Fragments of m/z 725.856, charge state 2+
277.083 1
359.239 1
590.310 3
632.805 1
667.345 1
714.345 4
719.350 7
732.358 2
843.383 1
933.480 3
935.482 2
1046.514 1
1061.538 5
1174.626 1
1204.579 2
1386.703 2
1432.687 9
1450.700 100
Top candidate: EM[Oxidation]IQK[hydroxyisobutyryl]EC[Carbamidomethyl]AAIR
Match confidence: strong, 90%
Mods: oxidation on M2, hydroxyisobutyrylation on K5 and carbamidomethylation on C7; Formula: C59H103N17O21S2; Intensity explained: 88%; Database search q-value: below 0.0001; Protein match: AP-1 complex subunit gamma-1 (Ap1g1, P22892); Residues: 25-35; Organism: Mus musculus; Order not shown by the fragments: E1-M2, C7-A8, A9-R11
Peak identities:
  277.083 b(2)
  359.239 y(3)
  590.310 y(5)
  714.345 b(5)-H2O
  719.350 y(6)
  732.358 b(5)
  843.383 b(6)-H2O
  933.480 y(7)
  1061.538 y(8)
  1174.626 y(9)
  1450.700 precursor

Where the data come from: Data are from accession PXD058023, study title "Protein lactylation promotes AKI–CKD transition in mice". The sample was sourced from Mus musculus. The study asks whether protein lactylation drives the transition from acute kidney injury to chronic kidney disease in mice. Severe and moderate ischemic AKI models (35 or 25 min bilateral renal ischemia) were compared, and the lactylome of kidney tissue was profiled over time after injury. The sample: material: kidney. The peptides result from digestion with trypsin. Recorded on timsTOF Pro. Multiply charged fragments may be listed at their singly charged m/z, since the data were charge-deconvoluted.